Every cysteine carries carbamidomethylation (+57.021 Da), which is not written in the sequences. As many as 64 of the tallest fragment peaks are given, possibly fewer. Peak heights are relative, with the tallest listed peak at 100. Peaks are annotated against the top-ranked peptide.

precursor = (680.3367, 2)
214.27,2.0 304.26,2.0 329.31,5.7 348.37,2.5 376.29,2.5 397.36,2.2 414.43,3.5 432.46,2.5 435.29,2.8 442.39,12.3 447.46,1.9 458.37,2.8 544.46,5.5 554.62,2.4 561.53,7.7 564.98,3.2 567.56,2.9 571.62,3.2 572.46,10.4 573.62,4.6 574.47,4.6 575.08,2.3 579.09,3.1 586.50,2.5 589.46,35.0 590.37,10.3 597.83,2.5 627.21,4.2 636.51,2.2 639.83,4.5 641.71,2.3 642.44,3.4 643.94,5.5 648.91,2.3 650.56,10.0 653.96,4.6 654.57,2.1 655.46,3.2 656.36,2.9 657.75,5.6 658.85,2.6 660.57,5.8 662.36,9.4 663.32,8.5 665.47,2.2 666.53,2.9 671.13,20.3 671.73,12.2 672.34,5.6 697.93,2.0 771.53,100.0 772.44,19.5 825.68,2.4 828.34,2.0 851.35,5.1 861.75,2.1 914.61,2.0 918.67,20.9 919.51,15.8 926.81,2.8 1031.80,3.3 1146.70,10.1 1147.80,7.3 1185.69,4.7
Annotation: 304.26 (y2 +ER) | 432.46 (y3 +Q) | 771.53 (y6 +PQN) | 918.67 (y7 +F) | 1031.80 (y8 +L) | 1146.70 (y9 +D) | 214.27 (b2 +NV) | 329.31 (b3 +D) | 442.39 (b4 +L) | 589.46 (b5 +F) | 1185.69 (b10) | 572.46 (b5-NH3) | 671.73 (parent-H2O 2+) | 573.62 (b5-NH3 13C) | 590.37 (b5 13C) | 772.44 (y6 13C) | 919.51 (y7 13C) | 1147.80 (y9 13C)
Interpretation: NVDLFPQNQER - 99%
Mods: none
Molecular formula: C58H90N18O20
Monoisotopic mass: 1358.6579 Da
Matched intensity: 60%
Cleavages seen: 7 of 10
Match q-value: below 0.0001

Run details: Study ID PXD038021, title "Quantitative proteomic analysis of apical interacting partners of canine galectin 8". The origin of the sample is Canis lupus familiaris. The sample: treatment: GST-galectin 8 pull-down; extract: apical biotinylation and two-step affinity purification. Enzymatic digestion was performed using trypsin. Fragmentation by CID; spectra measured on LTQ Orbitrap Elite. MS2 resolution: low (0.5 m/z tolerance).